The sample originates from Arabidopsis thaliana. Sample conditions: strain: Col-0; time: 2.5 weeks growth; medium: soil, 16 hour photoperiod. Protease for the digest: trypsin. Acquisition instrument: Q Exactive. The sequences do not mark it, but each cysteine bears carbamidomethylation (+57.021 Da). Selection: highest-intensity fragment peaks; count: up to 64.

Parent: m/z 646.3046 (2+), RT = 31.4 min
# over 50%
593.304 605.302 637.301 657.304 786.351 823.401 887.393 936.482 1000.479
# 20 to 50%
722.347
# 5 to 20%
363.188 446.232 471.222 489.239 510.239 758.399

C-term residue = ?
R, arginine.

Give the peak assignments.
510.239 = y4, 657.304 = y5 +F, 786.351 = y6 +E, 887.393 = y7 +T, 1000.479 = y8 +L, 593.304 = y5-CH4SO, 722.347 = y6-CH4SO, 823.401 = y7-CH4SO, 936.482 = y8-CH4SO, 489.239 = b4-NH3, 637.301 = parent-H2O 2+

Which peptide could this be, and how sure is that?
QYLTEFM(ox)STR [99%]

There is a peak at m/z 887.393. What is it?
m/z 887.393 is y7: the last 7 residues (TEFMSTR), charge 1+.

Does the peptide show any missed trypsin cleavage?
None.

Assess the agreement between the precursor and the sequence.
The computed m/z is 646.3030; the error is therefore +2.5 ppm.

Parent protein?
PsbP domain-containing protein 1, chloroplastic (PPD1, O23403), residues 180 to 189 (not unique: other genes encoding it, 1).